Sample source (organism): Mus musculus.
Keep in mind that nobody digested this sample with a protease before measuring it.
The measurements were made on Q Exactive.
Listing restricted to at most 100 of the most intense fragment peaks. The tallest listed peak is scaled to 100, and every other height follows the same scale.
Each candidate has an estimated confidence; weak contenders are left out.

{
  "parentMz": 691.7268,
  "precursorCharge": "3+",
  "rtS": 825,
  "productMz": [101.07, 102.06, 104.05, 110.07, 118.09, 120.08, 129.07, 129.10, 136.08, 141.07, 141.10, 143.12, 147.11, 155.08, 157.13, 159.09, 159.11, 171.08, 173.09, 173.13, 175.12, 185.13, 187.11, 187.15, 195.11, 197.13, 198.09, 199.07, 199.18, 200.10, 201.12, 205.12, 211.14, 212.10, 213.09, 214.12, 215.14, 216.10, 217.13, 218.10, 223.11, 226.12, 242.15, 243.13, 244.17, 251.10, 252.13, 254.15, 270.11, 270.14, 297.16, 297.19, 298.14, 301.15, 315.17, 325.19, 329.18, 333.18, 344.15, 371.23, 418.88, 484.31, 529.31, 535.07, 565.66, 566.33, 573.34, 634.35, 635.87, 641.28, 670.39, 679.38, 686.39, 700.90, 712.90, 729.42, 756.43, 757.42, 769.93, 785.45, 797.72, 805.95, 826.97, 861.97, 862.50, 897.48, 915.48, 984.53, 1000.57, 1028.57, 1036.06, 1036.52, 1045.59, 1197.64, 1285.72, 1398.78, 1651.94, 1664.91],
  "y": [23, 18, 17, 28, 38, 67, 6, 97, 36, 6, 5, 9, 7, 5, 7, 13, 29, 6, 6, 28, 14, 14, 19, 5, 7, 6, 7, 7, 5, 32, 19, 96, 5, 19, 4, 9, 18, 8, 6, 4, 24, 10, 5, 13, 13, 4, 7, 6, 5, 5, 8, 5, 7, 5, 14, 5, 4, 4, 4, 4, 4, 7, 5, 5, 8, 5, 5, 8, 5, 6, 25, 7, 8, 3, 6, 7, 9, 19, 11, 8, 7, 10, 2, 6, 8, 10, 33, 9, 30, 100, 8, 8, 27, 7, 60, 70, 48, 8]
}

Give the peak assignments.
1028.57 is b10, 205.12 is y2, 1398.78 is b13, 1285.72 is b12, 1651.94 is b16-H2O, 118.09 is y1, 915.48 is b9, 200.10 is internal AQ, 173.13 is a2, 1045.59 is y10, 670.39 is b6, 201.12 is b2, 187.11 is y2-H2O, 757.42 is b7, 215.14 is internal TI, 102.06 is imm. E, 185.13 is internal LA, 315.17 is y3-H2O, 244.17 is a3, 243.13 is internal EL, 897.48 is b9-H2O, 756.43 is b14^2+, 634.35 is b12-H2O^2+, 216.10 is internal QS, 862.50 is b17-NH3^2+, 198.09 is internal QS-H2O, 484.31 is internal IKEI, 157.13 is internal LA-CO, 254.15 is b3-H2O, 197.13 is internal TI-H2O, 173.09 is internal TA, 301.15 is internal TAQ, 187.15 is internal TI-CO, 155.08 is internal TA-H2O, 371.23 is internal IKE, 333.18 is y3, 826.97 is b16-NH3^2+

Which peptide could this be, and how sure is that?
SLARELSGTIKEILGTAQSV
Estimated probability: 0.99